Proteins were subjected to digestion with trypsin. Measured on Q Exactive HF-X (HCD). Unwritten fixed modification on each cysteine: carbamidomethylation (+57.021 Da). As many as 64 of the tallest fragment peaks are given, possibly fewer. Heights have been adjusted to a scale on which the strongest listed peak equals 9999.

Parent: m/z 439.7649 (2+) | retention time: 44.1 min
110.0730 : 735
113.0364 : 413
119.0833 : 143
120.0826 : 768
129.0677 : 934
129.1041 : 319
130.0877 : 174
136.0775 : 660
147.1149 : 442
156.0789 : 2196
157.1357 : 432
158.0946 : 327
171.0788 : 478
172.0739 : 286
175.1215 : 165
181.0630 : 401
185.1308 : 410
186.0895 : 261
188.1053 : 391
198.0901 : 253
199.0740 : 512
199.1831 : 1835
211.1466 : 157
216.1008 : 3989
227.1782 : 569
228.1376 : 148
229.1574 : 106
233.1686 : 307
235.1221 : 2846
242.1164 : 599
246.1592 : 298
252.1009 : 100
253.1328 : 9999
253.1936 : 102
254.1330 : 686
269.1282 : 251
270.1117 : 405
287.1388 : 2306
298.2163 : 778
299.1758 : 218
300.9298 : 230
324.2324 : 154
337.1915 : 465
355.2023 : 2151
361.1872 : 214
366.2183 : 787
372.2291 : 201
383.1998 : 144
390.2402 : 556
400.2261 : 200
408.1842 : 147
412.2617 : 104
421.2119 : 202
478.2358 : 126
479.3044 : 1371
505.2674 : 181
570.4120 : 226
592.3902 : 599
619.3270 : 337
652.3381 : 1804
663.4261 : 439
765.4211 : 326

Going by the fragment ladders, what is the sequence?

The precursor is at m/z 439.7649, its charge is 2+, and its neutral mass is 877.515 Da.

Take water plus a proton (19.018) as the start and read the y series from the C-terminus:
y1 156.0789: +137.0611 = H
y2 253.1328: +97.0539 = P
y3 366.2183: +113.0855 = L/I
y4 479.3044: +113.0861 = L/I
y5 592.3902: +113.0858 = L/I
y6 663.4261: +71.0359 = A
Whole peptide (MH+) minus the last y ion: 215.10 = perhaps N + T, or Q + S (order unknown)

The b ladder begins at 1.007 (a proton) and is read from the N-terminus:
b2 216.1008: +215.0935 = perhaps N + T, or Q + S (order unknown)
b3 287.1388: +71.0380 = A
b4 400.2261: +113.0873 = L/I

Combined: [215.0935]ALLLPH. These steps give only the mass of each gap. L = Leu or Ile.

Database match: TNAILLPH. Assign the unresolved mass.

The gap of 215.0935 is TN, calculated 215.091.
Total: 877.502 Da calculated, 877.515 Da from the precursor.

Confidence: high
Annotated peaks: 110.0730 = Imm-H; 156.0789 = y1; 157.1357 = internal AI-CO; 158.0946 = internal NA-CO; 185.1308 = internal AI; 186.0895 = internal NA; 188.1053 = a2; 198.0901 = b2-H2O; 199.0740 = b2-NH3; 199.1831 = internal IL-CO; 211.1466 = internal LP; 216.1008 = b2; 227.1782 = internal IL; 235.1221 = y2-H2O; 253.1328 = y2; 269.1282 = b3-H2O; 270.1117 = b3-NH3; 287.1388 = b3; 298.2163 = internal AIL; 299.1758 = internal NAI; 324.2324 = internal LLP; 366.2183 = y3; 372.2291 = a4; 383.1998 = b4-NH3; 400.2261 = b4; 412.2617 = internal NAIL; 479.3044 = y4; 592.3902 = y5; 663.4261 = y6